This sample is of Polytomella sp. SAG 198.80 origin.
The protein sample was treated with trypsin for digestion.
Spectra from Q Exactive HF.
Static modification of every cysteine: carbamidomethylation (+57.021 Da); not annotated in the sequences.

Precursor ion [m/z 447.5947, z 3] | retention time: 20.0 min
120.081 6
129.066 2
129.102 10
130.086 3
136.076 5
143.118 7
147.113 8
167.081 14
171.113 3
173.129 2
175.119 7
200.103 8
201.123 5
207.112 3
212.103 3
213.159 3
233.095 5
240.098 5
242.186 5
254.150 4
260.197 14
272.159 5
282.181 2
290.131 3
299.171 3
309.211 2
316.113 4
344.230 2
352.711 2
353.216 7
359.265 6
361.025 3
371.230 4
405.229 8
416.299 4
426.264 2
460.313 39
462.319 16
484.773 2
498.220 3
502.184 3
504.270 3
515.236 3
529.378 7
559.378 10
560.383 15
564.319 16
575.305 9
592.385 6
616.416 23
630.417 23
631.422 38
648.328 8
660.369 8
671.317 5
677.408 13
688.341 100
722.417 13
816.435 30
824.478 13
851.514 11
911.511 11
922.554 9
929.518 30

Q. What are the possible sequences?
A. LVAQLKPADMVR (high)

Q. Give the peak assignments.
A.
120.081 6 none
129.066 2 none
129.102 10 none
130.086 3 none
136.076 5 none
143.118 7 none
147.113 8 none
167.081 14 none
171.113 3 none
173.129 2 none
175.119 7 y1+
200.103 8 none
201.123 5 none
207.112 3 none
212.103 3 none
213.159 3 b2+
233.095 5 none
240.098 5 none
242.186 5 none
254.150 4 none
260.197 14 none
272.159 5 none
282.181 2 none
290.131 3 none
299.171 3 int VAQ
309.211 2 none
316.113 4 none
344.230 2 none
352.711 2 none
353.216 7 none
359.265 6 none
361.025 3 none
371.230 4 none
405.229 8 y3+
416.299 4 none
426.264 2 none
460.313 39 none
462.319 16 none
484.773 2 none
498.220 3 none
502.184 3 none
504.270 3 none
515.236 3 none
529.378 7 none
559.378 10 none
560.383 15 none
564.319 16 none
575.305 9 none
592.385 6 none
616.416 23 none
630.417 23 none
631.422 38 none
648.328 8 none
660.369 8 none
671.317 5 y6-NH3+
677.408 13 none
688.341 100 y6+
722.417 13 none
816.435 30 y7+
824.478 13 none
851.514 11 none
911.511 11 y8-H2O+
922.554 9 none
929.518 30 y8+

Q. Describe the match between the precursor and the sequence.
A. Referenced to the computed m/z of 447.5955, the error is -1.7 ppm.

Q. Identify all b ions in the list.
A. b2.

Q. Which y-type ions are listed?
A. y1, y3, y6, y7 and y8.

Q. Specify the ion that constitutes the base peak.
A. Peak m/z 688.341 -> y6+: the last 6 residues (PADMVR), charge 1+.